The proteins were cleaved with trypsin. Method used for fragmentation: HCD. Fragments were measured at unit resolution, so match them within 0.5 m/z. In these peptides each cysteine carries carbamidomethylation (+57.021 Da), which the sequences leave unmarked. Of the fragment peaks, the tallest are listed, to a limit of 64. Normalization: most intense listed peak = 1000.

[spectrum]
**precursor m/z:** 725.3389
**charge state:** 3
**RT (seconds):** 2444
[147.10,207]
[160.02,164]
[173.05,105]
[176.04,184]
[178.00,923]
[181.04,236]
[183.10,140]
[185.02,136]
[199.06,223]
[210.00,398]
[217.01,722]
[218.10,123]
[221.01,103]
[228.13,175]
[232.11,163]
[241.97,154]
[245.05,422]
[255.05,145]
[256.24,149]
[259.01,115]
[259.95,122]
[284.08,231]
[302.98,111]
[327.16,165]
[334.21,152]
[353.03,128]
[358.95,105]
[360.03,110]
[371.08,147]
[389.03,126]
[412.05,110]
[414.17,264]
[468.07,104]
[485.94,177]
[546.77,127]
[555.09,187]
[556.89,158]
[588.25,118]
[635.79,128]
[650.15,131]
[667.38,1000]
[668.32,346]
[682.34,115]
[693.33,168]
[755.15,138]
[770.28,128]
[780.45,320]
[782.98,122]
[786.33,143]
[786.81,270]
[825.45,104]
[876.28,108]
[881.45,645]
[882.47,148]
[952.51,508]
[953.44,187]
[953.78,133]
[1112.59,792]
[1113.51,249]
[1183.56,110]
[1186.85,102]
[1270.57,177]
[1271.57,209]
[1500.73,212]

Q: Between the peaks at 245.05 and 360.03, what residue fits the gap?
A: Observed 114.98, residue mass 115.03, matched to aspartate (D).

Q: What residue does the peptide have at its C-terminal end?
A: Lysine (K).

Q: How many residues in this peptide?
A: 21 amino acid residues.

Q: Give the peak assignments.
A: 147.10 = y1 | 217.01 = a2 | 218.10 = y2 | 245.05 = b2 | 334.21 = y6^2+ | 360.03 = b3 | 389.03 = a4 | 414.17 = y4 | 556.89 = y10^2+ | 635.79 = y12^2+ | 667.38 = y6 | 668.32 = y6 iso1 | 693.33 = y13^2+ | 780.45 = y7 | 786.81 = y15^2+ | 876.28 = a9 | 881.45 = y8 | 882.47 = y8 iso1 | 952.51 = y9 | 953.44 = y9 iso1 | 1112.59 = y10 | 1113.51 = y10 iso1 | 1183.56 = y11 | 1270.57 = y12 | 1500.73 = y14

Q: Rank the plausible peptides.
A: DEDGSVADDSACATLPRPVAK, probability 0.99

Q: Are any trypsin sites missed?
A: Zero.